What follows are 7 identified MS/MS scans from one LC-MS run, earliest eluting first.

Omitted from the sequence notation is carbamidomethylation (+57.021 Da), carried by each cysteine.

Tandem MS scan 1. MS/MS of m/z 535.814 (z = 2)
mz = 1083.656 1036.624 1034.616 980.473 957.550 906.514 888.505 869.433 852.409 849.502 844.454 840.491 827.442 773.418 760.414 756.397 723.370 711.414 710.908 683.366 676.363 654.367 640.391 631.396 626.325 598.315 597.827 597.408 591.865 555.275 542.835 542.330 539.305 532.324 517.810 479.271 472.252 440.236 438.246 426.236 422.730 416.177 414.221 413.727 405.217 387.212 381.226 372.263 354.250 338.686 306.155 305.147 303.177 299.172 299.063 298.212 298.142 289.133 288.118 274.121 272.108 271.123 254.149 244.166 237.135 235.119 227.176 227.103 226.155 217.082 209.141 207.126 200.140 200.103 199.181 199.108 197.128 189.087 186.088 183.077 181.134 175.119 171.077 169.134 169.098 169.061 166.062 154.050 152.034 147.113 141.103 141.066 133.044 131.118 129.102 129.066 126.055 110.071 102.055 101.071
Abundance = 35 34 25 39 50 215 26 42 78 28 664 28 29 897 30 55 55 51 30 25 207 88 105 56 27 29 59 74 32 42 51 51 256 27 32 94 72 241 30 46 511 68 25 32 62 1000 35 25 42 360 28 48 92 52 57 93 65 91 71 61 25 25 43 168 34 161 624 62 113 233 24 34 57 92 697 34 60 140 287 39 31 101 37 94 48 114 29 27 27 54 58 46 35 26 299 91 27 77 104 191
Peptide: LIAPHVHQR
ID confidence: 99%
Fragment matches:
| m/z | ion |
|---|---|
| 175.119 | y1 +R |
| 303.177 | y2 +Q |
| 440.236 | y3 +H |
| 539.305 | y4 +V |
| 676.363 | y5 +H |
| 338.686 | y5 2+ |
| 773.418 | y6 +P |
| 387.212 | y6 2+ |
| 844.454 | y7 +A |
| 422.730 | y7 2+ |
| 479.271 | y8 2+ +I |
| 227.176 | b2 +LI |
| 298.212 | b3 +A |
| 532.324 | b5 +PH |
| 631.396 | b6 +V |
| 756.397 | y6-NH3 |
| 414.221 | y7-NH3 2+ |
| 199.181 | a2 |
| 141.103 | internal-AP-CO |
| 169.098 | internal-AP |
| 207.126 | internal-PH-CO |
| 209.141 | internal-HV-CO |
| 235.119 | internal-PH |
| 237.135 | internal-HV |
| 306.155 | internal-APH |
| 101.071 | imm Q |
| 110.071 | imm H |
Probably co-isolated: SEAQPEAKPEAEQPVTQEKPKKPK, 5+, precursor 535.69. Ions: y1 147.113, b2 217.082, y2 244.166, b3 288.118, y3 372.263, b4 416.177, y5 597.408, y9 1083.656

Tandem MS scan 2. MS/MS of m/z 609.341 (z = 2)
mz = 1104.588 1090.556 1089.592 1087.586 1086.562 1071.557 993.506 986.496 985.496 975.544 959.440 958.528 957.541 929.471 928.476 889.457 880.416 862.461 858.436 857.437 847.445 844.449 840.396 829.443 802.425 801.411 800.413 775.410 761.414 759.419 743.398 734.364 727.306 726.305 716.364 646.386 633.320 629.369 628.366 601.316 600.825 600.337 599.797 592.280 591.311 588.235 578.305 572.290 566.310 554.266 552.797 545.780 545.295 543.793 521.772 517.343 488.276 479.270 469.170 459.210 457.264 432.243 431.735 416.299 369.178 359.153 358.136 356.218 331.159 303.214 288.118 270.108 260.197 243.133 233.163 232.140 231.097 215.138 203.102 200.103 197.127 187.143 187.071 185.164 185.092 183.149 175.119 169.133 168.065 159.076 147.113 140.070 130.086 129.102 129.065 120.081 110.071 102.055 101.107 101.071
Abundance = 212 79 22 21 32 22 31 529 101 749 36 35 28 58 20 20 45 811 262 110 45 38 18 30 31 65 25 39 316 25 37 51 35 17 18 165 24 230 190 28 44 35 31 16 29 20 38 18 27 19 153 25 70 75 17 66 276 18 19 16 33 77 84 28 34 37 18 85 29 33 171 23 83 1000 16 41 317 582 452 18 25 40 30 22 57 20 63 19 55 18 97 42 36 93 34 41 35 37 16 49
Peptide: IEITDETLRK
ID confidence: 99%
Fragment matches:
| m/z | ion |
|---|---|
| 147.113 | y1 +K |
| 303.214 | y2 +R |
| 416.299 | y3 +L |
| 517.343 | y4 +T |
| 646.386 | y5 +E |
| 761.414 | y6 +D |
| 862.461 | y7 +T |
| 431.735 | y7 2+ |
| 975.544 | y8 +I |
| 488.276 | y8 2+ |
| 1104.588 | y9 +E |
| 552.797 | y9 2+ |
| 243.133 | b2 +IE |
| 356.218 | b3 +I |
| 457.264 | b4 +T |
| 572.290 | b5 +D |
| 1071.557 | b9 |
| 129.102 | y1-H2O |
| 130.086 | y1-NH3 |
| 743.398 | y6-H2O |
| 844.449 | y7-H2O |
| 957.541 | y8-H2O |
| 479.270 | y8-H2O 2+ |
| 543.793 | y9-H2O 2+ |
| 215.138 | a2 |
| 600.337 | precursor-H2O 2+ |
| 600.825 | precursor-NH3 2+ |
| 459.210 | internal-EITD |
| 101.107 | imm K |
| 102.055 | imm E |
Probably co-isolated: TEGAGGDPVGDLK, 2+, precursor 608.30. Ions: b2 231.097, y2 260.197, b3 288.118, b4 359.153, y4 432.243, y6 628.366, y8 800.413, y9 857.437, y10 928.476, y11 985.496

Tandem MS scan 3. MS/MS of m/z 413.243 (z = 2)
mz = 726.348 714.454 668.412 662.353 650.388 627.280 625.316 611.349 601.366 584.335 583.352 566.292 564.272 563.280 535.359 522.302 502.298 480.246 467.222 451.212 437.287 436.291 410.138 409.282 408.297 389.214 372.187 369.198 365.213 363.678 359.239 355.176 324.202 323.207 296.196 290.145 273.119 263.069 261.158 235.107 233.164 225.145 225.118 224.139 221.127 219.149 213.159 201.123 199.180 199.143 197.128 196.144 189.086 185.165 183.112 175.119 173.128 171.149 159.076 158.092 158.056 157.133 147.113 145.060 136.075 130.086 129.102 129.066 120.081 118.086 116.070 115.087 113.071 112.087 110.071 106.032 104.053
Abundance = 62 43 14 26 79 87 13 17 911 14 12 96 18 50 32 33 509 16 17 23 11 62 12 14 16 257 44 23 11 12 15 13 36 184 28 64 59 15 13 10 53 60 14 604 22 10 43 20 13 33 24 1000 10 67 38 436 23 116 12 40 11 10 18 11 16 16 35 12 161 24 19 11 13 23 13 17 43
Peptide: (-17.03)-QLVIVDR
ID confidence: 99%
Fragment matches:
| m/z | ion |
|---|---|
| 175.119 | y1 +R |
| 290.145 | y2 +D |
| 389.214 | y3 +V |
| 502.298 | y4 +I |
| 601.366 | y5 +V |
| 714.454 | y6 +L |
| 158.092 | y1-NH3 |
| 273.119 | y2-NH3 |
| 372.187 | y3-NH3 |
| 583.352 | y5-H2O |
| 584.335 | y5-NH3 |
| 197.128 | a2 |
| 296.196 | a3 |
| 185.165 | internal-LV-CO |
| 213.159 | internal-LV |
| 112.087 | imm R-NH3 |

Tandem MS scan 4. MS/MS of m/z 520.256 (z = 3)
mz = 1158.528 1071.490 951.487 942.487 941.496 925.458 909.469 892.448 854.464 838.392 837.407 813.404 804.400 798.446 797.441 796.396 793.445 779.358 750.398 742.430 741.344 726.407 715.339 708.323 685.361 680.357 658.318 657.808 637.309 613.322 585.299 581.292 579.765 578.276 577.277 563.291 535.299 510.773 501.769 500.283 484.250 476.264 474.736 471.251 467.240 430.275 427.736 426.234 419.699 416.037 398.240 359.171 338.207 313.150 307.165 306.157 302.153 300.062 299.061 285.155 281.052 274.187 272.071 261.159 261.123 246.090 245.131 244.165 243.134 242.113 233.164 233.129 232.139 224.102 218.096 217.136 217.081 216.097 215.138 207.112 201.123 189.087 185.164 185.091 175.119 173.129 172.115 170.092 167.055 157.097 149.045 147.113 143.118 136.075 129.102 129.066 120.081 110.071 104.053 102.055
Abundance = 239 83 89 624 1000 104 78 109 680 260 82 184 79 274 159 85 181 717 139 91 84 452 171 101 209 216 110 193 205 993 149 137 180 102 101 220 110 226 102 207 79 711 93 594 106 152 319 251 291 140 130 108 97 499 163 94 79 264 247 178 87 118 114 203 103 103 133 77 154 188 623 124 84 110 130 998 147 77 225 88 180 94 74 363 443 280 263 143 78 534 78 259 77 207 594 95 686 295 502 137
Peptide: MIGVSEEDITHAEK
ID confidence: 90%
Fragment matches:
| m/z | ion |
|---|---|
| 147.113 | y1 +K |
| 484.250 | y4 +HAE |
| 585.299 | y5 +T |
| 813.404 | y7 +DI |
| 1071.490 | y9 +EE |
| 1158.528 | y10 +S |
| 579.765 | y10 2+ |
| 657.808 | y12 2+ +GV |
| 245.131 | b2 +MI |
| 302.153 | b3 +G |
| 129.102 | y1-H2O |
| 217.136 | a2 |
| 102.055 | imm E |
| 104.053 | imm M |
| 110.071 | imm H |
Probably co-isolated: NMLVSYSPK, 2+, precursor 519.77. Ions: y2 244.165, b2 246.090, b3 359.171, y5 581.292, y6 680.357, y7 793.445

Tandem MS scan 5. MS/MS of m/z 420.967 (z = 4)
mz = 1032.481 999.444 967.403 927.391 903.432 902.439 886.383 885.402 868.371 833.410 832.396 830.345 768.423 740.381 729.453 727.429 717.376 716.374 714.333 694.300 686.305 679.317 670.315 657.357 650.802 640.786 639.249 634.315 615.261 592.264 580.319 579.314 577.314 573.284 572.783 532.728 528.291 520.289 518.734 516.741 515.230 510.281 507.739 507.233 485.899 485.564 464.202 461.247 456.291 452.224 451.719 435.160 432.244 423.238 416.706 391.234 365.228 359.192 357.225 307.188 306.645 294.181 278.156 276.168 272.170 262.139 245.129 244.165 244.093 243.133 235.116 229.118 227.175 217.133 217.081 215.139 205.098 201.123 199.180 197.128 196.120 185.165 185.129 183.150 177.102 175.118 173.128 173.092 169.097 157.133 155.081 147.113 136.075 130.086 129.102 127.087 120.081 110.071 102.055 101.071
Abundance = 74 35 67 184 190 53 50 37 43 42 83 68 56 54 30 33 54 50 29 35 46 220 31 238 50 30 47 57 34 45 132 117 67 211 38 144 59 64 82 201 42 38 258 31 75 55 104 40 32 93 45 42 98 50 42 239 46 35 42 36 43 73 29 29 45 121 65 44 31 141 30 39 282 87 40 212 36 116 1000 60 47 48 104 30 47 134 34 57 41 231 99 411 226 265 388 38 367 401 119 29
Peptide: LLPGWRDEADHPFK
ID confidence: 99%
Fragment matches:
| m/z | ion |
|---|---|
| 147.113 | y1 +K |
| 294.181 | y2 +F |
| 391.234 | y3 +P |
| 196.120 | y3 2+ |
| 528.291 | y4 +H |
| 650.802 | y10 2+ |
| 679.317 | y11 2+ +G |
| 485.564 | y12 3+ +P |
| 227.175 | b2 +LL |
| 129.102 | y1-H2O |
| 130.086 | y1-NH3 |
| 276.168 | y2-H2O |
| 510.281 | y4-H2O |
| 670.315 | y11-H2O 2+ |
| 199.180 | a2 |
| 416.706 | precursor-NH3 4+ |
| 102.055 | imm E |
| 110.071 | imm H |
| 120.081 | imm F |
| 485.899 | y12 3+ iso1 |

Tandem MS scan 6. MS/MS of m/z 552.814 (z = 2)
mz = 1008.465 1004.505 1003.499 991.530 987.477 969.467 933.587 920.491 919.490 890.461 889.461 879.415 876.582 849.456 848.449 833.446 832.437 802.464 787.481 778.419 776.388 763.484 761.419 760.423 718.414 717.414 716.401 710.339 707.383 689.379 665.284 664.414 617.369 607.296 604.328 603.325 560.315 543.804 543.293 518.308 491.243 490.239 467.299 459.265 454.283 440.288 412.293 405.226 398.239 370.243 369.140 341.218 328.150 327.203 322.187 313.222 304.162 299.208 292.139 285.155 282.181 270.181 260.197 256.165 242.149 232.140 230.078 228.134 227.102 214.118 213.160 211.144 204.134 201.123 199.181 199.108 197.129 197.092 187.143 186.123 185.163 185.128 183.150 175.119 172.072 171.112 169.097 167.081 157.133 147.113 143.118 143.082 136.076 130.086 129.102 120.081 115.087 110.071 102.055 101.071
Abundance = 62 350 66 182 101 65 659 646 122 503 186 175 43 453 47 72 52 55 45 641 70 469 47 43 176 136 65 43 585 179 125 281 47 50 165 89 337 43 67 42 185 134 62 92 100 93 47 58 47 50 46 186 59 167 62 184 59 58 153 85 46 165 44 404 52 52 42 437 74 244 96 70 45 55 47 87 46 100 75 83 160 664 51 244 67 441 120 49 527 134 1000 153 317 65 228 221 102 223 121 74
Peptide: LAAAAFTNLGR
ID confidence: 99%
Fragment matches:
| m/z | ion |
|---|---|
| 175.119 | y1 +R |
| 232.140 | y2 +G |
| 459.265 | y4 +NL |
| 560.315 | y5 +T |
| 707.383 | y6 +F |
| 778.419 | y7 +A |
| 849.456 | y8 +A |
| 920.491 | y9 +A |
| 991.530 | y10 +A |
| 185.128 | b2 +LA |
| 256.165 | b3 +A |
| 327.203 | b4 +A |
| 398.239 | b5 +A |
| 543.293 | y5-NH3 |
| 832.437 | y8-NH3 |
| 157.133 | a2 |
| 299.208 | a4 |
| 370.243 | a5 |
| 543.804 | precursor-H2O 2+ |
| 214.118 | internal-AAA |
| 285.155 | internal-NLG |
| 120.081 | imm F |

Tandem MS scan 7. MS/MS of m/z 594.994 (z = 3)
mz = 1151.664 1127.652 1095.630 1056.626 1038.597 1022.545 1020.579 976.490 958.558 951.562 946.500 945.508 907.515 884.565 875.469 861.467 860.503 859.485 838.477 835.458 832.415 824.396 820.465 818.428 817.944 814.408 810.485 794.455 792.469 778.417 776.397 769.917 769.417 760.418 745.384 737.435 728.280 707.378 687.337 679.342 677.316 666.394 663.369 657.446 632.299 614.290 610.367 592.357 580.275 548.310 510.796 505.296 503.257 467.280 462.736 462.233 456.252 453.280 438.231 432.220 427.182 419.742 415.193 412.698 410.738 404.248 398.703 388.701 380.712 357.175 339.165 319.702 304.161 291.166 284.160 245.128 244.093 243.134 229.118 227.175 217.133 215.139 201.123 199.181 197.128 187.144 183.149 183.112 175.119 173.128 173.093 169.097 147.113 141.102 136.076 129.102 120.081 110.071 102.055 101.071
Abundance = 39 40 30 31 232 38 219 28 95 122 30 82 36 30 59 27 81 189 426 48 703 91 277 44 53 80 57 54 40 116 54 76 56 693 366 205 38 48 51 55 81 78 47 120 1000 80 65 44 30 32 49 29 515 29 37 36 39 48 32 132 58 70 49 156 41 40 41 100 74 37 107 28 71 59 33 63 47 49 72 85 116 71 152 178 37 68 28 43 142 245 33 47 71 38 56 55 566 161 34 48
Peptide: LDARPIATLSIEAQER
ID confidence: 99%
Fragment matches:
| m/z | ion |
|---|---|
| 175.119 | y1 +R |
| 304.161 | y2 +E |
| 432.220 | y3 +Q |
| 503.257 | y4 +A |
| 632.299 | y5 +E |
| 745.384 | y6 +I |
| 832.415 | y7 +S |
| 945.508 | y8 +L |
| 229.118 | b2 +LD |
| 456.252 | b4 +AR |
| 666.394 | b6 +PI |
| 737.435 | b7 +A |
| 838.477 | b8 +T |
| 419.742 | b8 2+ |
| 951.562 | b9 +L |
| 1038.597 | b10 +S |
| 415.193 | y3-NH3 |
| 614.290 | y5-H2O |
| 814.408 | y7-H2O |
| 769.417 | y14-NH3 2+ |
| 820.465 | b8-H2O |
| 410.738 | b8-H2O 2+ |
| 467.280 | b9-H2O 2+ |
| 1020.579 | b10-H2O |
| 510.796 | b10-H2O 2+ |
| 201.123 | a2 |
| 810.485 | a8 |
| 173.093 | internal-AT |
| 187.144 | internal-TL-CO |
| 197.128 | internal-TL-H2O |
| 215.139 | internal-TL |
| 243.134 | internal-IE |
| 101.071 | imm Q |
| 102.055 | imm E |
| 769.917 | y14-NH3 2+ iso1 |

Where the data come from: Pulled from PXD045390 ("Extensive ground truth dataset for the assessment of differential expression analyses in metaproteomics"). A ground-truth metaproteomics dataset built to benchmark statistical methods for differential protein abundance. Six microbes were grown in biological quadruplicate under one or two conditions (temperature, light, medium, or closely related strains) and their peptides were mixed at defined ratios into three background matrices (mouse feces, sterile corn root, gnotobiotic mouse feces), giving 13 mixes of different complexity in quadruplicate; pure cultures were also measured. The enzyme used for digestion was trypsin. Instrument: Orbitrap Exploris 480; fragmentation: HCD.